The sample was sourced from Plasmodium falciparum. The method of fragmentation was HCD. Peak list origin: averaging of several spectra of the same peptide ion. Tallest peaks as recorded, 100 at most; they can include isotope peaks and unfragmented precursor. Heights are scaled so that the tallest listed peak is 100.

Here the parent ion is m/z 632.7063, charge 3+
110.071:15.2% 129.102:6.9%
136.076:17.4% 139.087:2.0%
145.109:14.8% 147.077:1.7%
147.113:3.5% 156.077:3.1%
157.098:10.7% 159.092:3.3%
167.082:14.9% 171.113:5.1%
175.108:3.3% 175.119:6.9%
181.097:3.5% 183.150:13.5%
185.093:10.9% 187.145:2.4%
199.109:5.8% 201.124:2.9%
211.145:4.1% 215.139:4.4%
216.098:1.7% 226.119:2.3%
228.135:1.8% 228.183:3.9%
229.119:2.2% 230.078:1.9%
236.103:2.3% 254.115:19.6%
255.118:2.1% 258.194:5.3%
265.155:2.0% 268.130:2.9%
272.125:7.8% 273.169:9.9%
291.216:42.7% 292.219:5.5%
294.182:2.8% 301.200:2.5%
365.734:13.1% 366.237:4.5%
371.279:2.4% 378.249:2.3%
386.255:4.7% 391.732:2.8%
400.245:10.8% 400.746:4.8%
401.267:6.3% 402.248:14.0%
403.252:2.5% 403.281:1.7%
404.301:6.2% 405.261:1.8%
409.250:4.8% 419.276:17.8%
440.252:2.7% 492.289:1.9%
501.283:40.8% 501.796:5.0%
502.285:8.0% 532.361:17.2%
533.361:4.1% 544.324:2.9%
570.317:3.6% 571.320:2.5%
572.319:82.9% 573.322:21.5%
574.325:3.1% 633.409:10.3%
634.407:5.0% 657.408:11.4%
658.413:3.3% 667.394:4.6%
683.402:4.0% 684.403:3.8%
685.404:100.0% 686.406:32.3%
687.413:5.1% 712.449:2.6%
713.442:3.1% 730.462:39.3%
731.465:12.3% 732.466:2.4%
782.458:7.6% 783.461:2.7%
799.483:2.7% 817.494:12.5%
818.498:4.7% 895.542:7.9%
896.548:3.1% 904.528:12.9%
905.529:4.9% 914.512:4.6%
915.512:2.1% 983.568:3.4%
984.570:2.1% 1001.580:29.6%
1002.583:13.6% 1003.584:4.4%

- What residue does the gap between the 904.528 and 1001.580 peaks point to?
  Measured gap 97.052 versus residue mass 97.053: a match to proline (P).

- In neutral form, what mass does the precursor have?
  1895.097 Da, from (m/z − 1.00728) × 3.

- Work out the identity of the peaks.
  {"291.216": "y1 +K[+144.1021]", "419.276": "y2 +Q", "532.361": "y3 +L", "730.462": "y5 +PT", "365.734": "y5 2+", "817.494": "y6 +S", "409.250": "y6 2+", "904.528": "y7 +S", "1001.580": "y8 +P", "273.169": "b1 +[+144.1021]-Q", "386.255": "b2 +L", "501.283": "b3 +D", "572.319": "b4 +A", "685.404": "b5 +L", "782.458": "b6 +P", "895.542": "b7 +I", "401.267": "y2-H2O", "402.248": "y2-NH3", "712.449": "y5-H2O", "713.442": "y5-NH3", "799.483": "y6-H2O", "400.245": "y6-H2O 2+", "983.568": "y8-H2O", "492.289": "y8-H2O 2+", "667.394": "b5-H2O", "544.324": "a4", "657.408": "a5", "157.098": "PS-CO internal", "167.082": "PS-H2O internal", "171.113": "PT-CO internal", "181.097": "PT-H2O internal", "183.150": "LP-CO internal", "185.093": "PS internal", "187.145": "TL-CO internal", "199.109": "PT internal", "201.124": "LD-CO internal", "211.145": "LP internal", "215.139": "TL internal", "229.119": "LD internal", "254.115": "PSS-H2O internal", "272.125": "PSS internal", "440.252": "PTLQ internal", "145.109": "tag ion", "255.118": "PSS-H2O internal M+1", "292.219": "y1 M+1", "366.237": "y5 2+ M+1", "400.746": "y6-H2O 2+ M+1", "403.252": "y2-NH3 M+1", "502.285": "b3 M+1", "533.361": "y3 M+1", "573.322": "b4 M+1", "574.325": "b4 M+2", "658.413": "a5 M+1", "686.406": "b5 M+1", "687.413": "b5 M+2", "731.465": "y5 M+1", "732.466": "y5 M+2", "783.461": "b6 M+1", "818.498": "y6 M+1", "896.548": "b7 M+1", "905.529": "y7 M+1", "984.570": "y8-H2O M+1", "1002.583": "y8 M+1", "1003.584": "y8 M+2"}

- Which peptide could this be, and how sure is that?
  [+144.1021]-QLDALPIPSSPTLQK[+144.1021] - secure

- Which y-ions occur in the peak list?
  y1, y2, y3, y5, y6, y7 and y8.